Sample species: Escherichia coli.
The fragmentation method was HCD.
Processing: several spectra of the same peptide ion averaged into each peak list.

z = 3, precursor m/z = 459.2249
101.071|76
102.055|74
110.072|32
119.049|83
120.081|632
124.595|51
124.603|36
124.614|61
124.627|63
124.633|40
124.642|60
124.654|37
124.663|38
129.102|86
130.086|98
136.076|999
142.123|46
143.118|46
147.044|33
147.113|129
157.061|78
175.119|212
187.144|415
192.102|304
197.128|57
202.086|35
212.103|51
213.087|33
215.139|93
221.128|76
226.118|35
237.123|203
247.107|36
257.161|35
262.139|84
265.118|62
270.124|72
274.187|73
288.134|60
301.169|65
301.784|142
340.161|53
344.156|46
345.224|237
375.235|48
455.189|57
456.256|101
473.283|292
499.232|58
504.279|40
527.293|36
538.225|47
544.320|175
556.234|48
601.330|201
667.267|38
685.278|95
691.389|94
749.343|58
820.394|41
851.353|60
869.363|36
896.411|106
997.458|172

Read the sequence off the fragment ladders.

The precursor at m/z 459.2249 with charge 3+ has a neutral mass of 1374.653 Da.

y series, C-terminal end first, starting from the mass of water plus a proton (19.018):
y1 175.119: +156.101 = R
y2 274.187: +99.068 = V
y3 345.224: +71.037 = A
y4 473.283: +128.059 = Q
y5 544.320: +71.037 = A
y6 691.389: +147.069 = F
Subtracting the last y ion from MH+: 684.27 = unidentified residues

Series: b; read from: N-terminus; start: a proton (1.007):
b2 213.087: +212.080 = perhaps D + P (order unknown)
b4 455.189: +242.102 = perhaps N + Q (order unknown)
b5 556.234: +101.045 = T
b6 685.278: +129.044 = E

Together the steps give {212.080}{242.102}TEFAQAVR, with each open stretch written as its mass.

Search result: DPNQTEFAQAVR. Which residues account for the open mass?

DP weighs 212.080, for the gap of 212.080.
NQ weighs 242.102, for the gap of 242.102.
Its calculated mass is 1374.653 Da, and the precursor gives 1374.653.

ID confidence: 99%
What each peak is: 101.071 immonium Q, 102.055 immonium E, 120.081 immonium F, 175.119 y1, 213.087 b2, 257.161 y2-NH3, 274.187 y2, 340.161 int PNQ, 344.156 int NQT, 345.224 y3, 455.189 b4, 456.256 y4-NH3, 473.283 y4, 527.293 y5-NH3, 538.225 b5-H2O, 544.320 y5, 556.234 b5, 667.267 b6-H2O, 685.278 b6, 691.389 y6